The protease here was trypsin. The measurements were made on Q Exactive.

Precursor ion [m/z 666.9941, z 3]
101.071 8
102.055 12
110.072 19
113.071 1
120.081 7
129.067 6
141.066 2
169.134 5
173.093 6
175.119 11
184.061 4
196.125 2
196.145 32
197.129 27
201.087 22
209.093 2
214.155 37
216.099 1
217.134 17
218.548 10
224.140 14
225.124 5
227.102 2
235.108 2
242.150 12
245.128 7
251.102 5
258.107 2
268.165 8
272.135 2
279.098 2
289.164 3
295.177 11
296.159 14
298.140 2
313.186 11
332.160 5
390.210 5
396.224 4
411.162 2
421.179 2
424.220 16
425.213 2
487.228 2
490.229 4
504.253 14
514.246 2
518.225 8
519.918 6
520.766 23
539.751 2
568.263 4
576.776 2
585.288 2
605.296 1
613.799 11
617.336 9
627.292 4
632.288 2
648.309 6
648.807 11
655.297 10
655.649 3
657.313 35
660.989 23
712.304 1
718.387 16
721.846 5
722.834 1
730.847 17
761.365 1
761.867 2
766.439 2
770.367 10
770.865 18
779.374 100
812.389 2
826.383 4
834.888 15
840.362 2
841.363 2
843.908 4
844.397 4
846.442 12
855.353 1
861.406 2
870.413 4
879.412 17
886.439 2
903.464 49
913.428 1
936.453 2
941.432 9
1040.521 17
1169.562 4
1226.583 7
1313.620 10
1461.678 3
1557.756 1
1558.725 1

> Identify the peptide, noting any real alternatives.
QLAEPFSGEHGQTLNTNR
Chance of being right: 0.99

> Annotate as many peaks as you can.
a1 = 101.071; E immonium = 102.055; H immonium = 110.072; F immonium = 120.081; int AE-CO = 173.093; y1 = 175.119; int AE = 201.087; int EP-H2O = 209.093; a2 = 214.155; int NT = 216.099; int PF-CO = 217.134; b2-H2O = 224.140; b2-NH3 = 225.124; int EP = 227.102; int FS = 235.108; b2 = 242.150; int PF = 245.128; y2-NH3 = 272.135; y2 = 289.164; b3-H2O = 295.177; b3-NH3 = 296.159; int AEP = 298.140; b3 = 313.186; int PFS = 332.160; y3 = 390.210; int SGEH = 411.162; b4-H2O = 424.220; y4-NH3 = 487.228; y4 = 504.253; int PFSGE = 518.225; y9(2+) = 520.766; b10-H2O(2+) = 539.751; b11-H2O(2+) = 568.263; y10-NH3(2+) = 576.776; y10(2+) = 585.288; y11(2+) = 613.799; y5 = 617.336; b12-H2O(2+) = 632.288; y12-H2O(2+) = 648.309; y12-NH3(2+) = 648.807; y12(2+) = 657.313; precursor-H2O(3+) = 660.989; y6 = 718.387; y13-H2O(2+) = 721.846; y13(2+) = 730.847; y14-H2O(2+) = 770.367; y14-NH3(2+) = 770.865; y14(2+) = 779.374; b8-H2O = 812.389; y15-H2O(2+) = 834.888; y7 = 846.442; y16-H2O(2+) = 870.413; y16(2+) = 879.412; y8-NH3 = 886.439; y8 = 903.464; b9-H2O = 941.432; y9 = 1040.521; y10 = 1169.562; y11 = 1226.583; y12 = 1313.620; y14 = 1557.756

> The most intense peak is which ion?
That's y14(2+) at m/z 779.374, in other words the last 14 residues (PFSGEHGQTLNTNR), charge 2+.